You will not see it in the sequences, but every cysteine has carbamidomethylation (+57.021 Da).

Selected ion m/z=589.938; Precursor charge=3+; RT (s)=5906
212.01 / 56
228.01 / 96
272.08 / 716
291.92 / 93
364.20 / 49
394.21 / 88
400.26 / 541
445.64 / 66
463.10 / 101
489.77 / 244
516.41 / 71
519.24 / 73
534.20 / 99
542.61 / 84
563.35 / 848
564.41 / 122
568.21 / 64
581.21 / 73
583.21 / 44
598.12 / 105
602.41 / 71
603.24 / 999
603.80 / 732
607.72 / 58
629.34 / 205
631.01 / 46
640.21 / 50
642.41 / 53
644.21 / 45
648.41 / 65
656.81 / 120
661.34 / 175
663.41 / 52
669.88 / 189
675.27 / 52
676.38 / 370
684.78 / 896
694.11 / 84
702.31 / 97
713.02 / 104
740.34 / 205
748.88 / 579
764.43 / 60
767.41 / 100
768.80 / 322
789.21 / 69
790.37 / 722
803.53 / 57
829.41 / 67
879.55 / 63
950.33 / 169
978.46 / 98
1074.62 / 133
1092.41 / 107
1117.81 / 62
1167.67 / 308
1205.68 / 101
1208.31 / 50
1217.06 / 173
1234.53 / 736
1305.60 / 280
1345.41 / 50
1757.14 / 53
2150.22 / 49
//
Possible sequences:
1. TMMVACGGAVNIYQPR	99%
PTMs: only the fixed ones
Chemical formula: C74H122N22O22S3
Explained intensity: 64%
Observed mass: 1766.792 Da
Order taken from the database: T1-M2, G7-V10, P15-R16
Peak annotations: 272.08 (y(2)) | 364.20 (b(3)) | 400.26 (y(3)) | 463.10 (b(4)) | 489.77 (b(10) 2+) | 534.20 (b(5)) | 563.35 (y(4)) | 564.41 (y(4) isotope) | 603.24 (b(12) 2+) | 676.38 (y(5)) | 684.78 (b(13) 2+) | 694.11 (b(6) or y(13)-H2O 2+) | 748.88 (b(14) 2+) | 768.80 (y(14) 2+) | 790.37 (y(6)) | 978.46 (b(10)) | 1074.62 (y(10)) | 1092.41 (b(11)) | 1205.68 (b(12)) | 1234.53 (y(11)) | 1305.60 (y(12))

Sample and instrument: The sample was prepared from Desulfonema magnum str. Montpellier. Conditions of this sample: material: cells; medium: butyrate; extract: whole-cell lysate, in-solution tryptic digest (shotgun). Protein cleavage by trypsin. Mass spectrometer: Bruker Daltonics amaZon series. Fragment m/z values are accurate only to about 0.5.